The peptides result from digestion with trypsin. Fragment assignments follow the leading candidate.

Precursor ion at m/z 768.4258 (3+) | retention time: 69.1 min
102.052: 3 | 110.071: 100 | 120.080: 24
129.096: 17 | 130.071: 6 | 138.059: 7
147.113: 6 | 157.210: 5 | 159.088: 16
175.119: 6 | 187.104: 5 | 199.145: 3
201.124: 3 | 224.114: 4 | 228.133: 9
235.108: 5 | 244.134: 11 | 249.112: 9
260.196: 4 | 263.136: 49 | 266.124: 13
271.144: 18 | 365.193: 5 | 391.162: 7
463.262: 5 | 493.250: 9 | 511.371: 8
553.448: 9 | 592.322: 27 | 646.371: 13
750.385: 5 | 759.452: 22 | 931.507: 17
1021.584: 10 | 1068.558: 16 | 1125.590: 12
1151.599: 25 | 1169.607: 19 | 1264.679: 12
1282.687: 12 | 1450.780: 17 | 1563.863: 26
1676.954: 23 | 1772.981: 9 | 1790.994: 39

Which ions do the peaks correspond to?
imm. H at 110.071 | imm. F at 120.080 | internal NL at 228.133 | y2+ at 263.136 | b2+ at 266.124 | internal LNH at 365.193 | b4+ at 493.250 | b5+ at 592.322 | internal PALLNH at 646.371 | b8+ at 931.507 | y9+ at 1021.584 | b9+ at 1068.558 | b10-H2O+ at 1151.599 | b10+ at 1169.607 | b11-H2O+ at 1264.679 | b11+ at 1282.687 | b13+ at 1450.780 | b14+ at 1563.863 | b15+ at 1676.954 | b16-H2O+ at 1772.981 | b16+ at 1790.994

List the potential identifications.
{"HQNLVPLEHTLPALLNHLPF": "99%"}

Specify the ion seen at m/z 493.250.
It is b4+ at m/z 493.250: the first 4 residues (HQNL), charge 1+.